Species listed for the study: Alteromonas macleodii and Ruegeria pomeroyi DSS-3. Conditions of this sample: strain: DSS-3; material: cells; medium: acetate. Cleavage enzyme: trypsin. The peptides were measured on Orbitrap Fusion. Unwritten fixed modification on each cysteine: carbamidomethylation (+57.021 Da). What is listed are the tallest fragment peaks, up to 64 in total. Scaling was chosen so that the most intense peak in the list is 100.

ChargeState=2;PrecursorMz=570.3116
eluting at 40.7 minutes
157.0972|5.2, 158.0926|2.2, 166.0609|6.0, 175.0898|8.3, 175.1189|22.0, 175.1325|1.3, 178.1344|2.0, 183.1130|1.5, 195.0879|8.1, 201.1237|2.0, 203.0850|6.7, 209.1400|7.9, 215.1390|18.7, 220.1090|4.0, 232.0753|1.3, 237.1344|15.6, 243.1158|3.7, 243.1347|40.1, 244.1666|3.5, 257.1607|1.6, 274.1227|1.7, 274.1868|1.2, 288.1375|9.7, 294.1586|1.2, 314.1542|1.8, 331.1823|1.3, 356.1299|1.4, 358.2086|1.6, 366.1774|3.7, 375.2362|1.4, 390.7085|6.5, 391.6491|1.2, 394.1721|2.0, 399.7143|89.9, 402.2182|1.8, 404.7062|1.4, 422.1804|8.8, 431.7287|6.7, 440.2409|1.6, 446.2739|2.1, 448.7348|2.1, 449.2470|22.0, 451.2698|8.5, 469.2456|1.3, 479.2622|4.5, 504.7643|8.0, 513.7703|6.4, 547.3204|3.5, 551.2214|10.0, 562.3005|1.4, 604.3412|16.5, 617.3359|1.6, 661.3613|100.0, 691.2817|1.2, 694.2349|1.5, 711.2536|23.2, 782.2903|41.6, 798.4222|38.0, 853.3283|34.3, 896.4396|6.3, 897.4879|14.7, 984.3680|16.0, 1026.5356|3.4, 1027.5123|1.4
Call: IEVHGGTATVR, 99%
Modified residues: none | Chemical formula: C48H82N16O16 | Monoisotopic mass: 1138.6095 Da | Share of listed intensity explained: 67% | Backbone bonds with an ion: 10 of 10 | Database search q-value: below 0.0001 | Protein match: UDP-N-acetylglucosamine 1-carboxyvinyltransferase (murA, Q5LL90) | Location: 348-358 | Measured neutral mass: 1138.609 Da | Order not shown by the fragments: none
Ions assigned: y1 (175.1189) | y2 (274.1868) | y3 (375.2362) | y4 (446.2739) | y5 (547.3204) | y6 (604.3412) | y7 (661.3613) | y7^2 (331.1823) | y8 (798.4222) | y8^2 (399.7143) | y9 (897.4879) | y9^2 (449.2470) | y10 (1026.5356) | y10^2 (513.7703) | b2 (243.1347) | b4 (479.2622) | y1-17 (158.0926) | y2-17 (257.1607) | y3-17 (358.2086) | y6-17^2 (294.1586) | y8-18^2 (390.7085) | y9-18^2 (440.2409) | y10-18^2 (504.7643) | a2 (215.1390) | a4 (451.2698) | int TV-18 (183.1130) | int HG (195.0879) | int TV (201.1237) | int VH-28 (209.1400) | int VH (237.1344) | int EVH (366.1774)
Looks chimeric with: GVMAACESCR (2+), giving b2 (157.0972) | b3 (288.1375) | y3 (422.1804) | y4 (551.2214) | y5 (711.2536) | y6 (782.2903) | y7 (853.3283) | y8 (984.3680)